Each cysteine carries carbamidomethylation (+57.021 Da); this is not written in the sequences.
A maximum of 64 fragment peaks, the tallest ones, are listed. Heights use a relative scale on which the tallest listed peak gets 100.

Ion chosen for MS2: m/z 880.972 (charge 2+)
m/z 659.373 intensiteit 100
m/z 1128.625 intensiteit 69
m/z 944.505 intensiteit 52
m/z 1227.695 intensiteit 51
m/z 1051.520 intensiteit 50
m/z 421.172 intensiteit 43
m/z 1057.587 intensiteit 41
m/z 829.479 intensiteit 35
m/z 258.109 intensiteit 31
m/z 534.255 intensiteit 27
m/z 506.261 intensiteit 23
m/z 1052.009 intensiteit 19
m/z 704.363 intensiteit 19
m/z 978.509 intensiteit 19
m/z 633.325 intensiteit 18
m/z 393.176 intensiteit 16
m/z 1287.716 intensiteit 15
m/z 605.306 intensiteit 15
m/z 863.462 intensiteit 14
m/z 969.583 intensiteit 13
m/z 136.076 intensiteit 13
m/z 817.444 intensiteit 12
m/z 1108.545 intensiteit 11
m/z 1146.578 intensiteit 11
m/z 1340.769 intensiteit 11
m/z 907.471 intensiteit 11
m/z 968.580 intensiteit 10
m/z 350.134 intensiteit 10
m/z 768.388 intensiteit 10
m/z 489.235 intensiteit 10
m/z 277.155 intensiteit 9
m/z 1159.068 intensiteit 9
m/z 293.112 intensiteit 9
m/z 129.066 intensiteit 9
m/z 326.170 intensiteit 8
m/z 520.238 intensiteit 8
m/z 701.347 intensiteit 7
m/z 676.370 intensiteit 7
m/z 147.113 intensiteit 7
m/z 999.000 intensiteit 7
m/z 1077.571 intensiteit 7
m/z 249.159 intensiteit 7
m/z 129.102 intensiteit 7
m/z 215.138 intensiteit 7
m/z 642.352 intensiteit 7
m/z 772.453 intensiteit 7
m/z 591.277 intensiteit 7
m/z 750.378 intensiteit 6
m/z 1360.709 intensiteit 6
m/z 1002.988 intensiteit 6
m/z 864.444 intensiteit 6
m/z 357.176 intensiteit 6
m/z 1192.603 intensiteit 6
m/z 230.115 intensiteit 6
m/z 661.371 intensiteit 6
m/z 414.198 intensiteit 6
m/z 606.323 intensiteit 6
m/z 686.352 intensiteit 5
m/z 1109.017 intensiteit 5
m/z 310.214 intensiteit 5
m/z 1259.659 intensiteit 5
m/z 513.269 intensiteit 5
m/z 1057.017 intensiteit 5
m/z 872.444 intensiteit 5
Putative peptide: AGEYIVAIDGIPTNTVK, probability 99%
PTMs: none
Monoisotopic mass: 1759.9356 Da
Explained intensity: 66%
Bonds covered: 11 of 16
Neutral mass: 1759.929 Da
Fragment matches: {"147.113": "y1", "659.373": "y6", "772.453": "y7", "829.479": "y8", "944.505": "y9", "1057.587": "y10", "1128.625": "y11", "1227.695": "y12", "1340.769": "y13", "129.066": "b2", "258.109": "b3", "421.172": "b4", "534.255": "b5", "633.325": "b6", "704.363": "b7", "817.444": "b8", "129.102": "y1-H2O", "642.352": "y6-NH3", "686.352": "b7-H2O", "230.115": "a3", "393.176": "a4", "506.261": "a5", "676.370": "a7", "249.159": "internal-YI-CO", "277.155": "internal-YI", "293.112": "internal-EY", "350.134": "internal-GEY", "357.176": "internal-AIDG", "414.198": "internal-PTNT", "513.269": "internal-PTNTV", "136.076": "imm Y"}

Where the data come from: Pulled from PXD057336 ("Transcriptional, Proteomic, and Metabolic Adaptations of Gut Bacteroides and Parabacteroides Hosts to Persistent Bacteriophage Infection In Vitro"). The digestion used trypsin. Instrument and fragmentation method: Orbitrap Exploris 480, HCD.